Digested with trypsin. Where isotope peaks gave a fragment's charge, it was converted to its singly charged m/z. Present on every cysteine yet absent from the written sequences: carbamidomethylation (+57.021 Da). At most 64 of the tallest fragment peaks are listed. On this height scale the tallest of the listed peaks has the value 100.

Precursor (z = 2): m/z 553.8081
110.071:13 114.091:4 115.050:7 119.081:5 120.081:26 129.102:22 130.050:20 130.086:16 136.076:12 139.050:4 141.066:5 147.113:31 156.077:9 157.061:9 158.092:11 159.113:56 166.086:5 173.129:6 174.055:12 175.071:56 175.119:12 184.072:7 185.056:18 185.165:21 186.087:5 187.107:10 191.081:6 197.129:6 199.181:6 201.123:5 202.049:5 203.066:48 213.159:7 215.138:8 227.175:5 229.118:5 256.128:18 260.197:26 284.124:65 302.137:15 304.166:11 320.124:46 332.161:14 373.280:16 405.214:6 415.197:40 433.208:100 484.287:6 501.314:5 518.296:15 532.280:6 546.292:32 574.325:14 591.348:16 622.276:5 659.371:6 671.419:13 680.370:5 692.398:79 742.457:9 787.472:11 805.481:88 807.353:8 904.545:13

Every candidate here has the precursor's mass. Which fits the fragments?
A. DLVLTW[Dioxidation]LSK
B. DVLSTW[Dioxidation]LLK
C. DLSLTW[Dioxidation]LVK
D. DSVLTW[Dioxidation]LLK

D fits best. Matched fragment ions of the b and y series: 2 for A, 5 for B, 2 for C and 9 for D.

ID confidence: good, 90%
Peak assignments:
  129.102 y1-H2O
  130.086 y1-NH3
  147.113 y1
  159.113 int SV-CO
  175.071 a2
  185.056 b2-H2O
  185.165 int VL-CO
  187.107 int SV
  197.129 int LT-H2O
  199.181 int LL-CO
  203.066 b2
  213.159 int VL
  215.138 int LT
  227.175 int LL
  260.197 y2
  284.124 b3-H2O
  302.137 b3
  304.166 int W[Dioxidation]L-CO
  320.124 int TW[Dioxidation]
  332.161 int W[Dioxidation]L
  373.280 y3
  415.197 int LTW[Dioxidation]-H2O
  433.208 int LTW[Dioxidation]
  532.280 int VLTW[Dioxidation]
  546.292 int LTW[Dioxidation]L
  574.325 y4-NH3
  591.348 y4
  692.398 y5
  787.472 y6-H2O
  805.481 y6
  904.545 y7